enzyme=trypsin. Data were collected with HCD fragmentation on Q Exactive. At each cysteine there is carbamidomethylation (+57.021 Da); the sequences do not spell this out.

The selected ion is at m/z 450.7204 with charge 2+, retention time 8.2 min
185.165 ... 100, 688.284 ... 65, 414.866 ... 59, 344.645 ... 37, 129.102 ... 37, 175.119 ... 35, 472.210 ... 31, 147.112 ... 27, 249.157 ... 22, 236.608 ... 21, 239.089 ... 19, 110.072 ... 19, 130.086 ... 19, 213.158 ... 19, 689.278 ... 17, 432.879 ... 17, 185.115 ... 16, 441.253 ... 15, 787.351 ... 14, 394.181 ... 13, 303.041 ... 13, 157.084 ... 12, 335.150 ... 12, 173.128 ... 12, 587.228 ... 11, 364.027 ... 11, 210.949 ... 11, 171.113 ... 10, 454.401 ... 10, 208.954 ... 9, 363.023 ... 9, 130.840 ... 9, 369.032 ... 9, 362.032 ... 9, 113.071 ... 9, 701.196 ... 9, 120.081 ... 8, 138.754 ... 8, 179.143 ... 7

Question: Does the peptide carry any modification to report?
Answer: Yes - deamidation on N4.

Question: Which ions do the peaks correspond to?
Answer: 175.119 -> y1+ +R, 335.150 -> y2+ +C, 472.210 -> y3+ +H, 587.228 -> y4+ +N[Deamidated], 688.284 -> y5+ +T, 344.645 -> y5++, 787.351 -> y6+ +V, 394.181 -> y6++, 213.158 -> b2+ +LV, 185.165 -> a2+, 110.072 -> imm H

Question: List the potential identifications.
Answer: LVTN[Deamidated]HCR [99%]

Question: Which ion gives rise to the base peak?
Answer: m/z 185.165: a2+, the first 2 residues (LV), charge 1+, minus CO.

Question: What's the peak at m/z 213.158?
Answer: m/z 213.158 is assigned as b2+, that is, the first 2 residues (LV), charge 1+.

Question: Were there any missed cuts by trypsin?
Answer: It has none.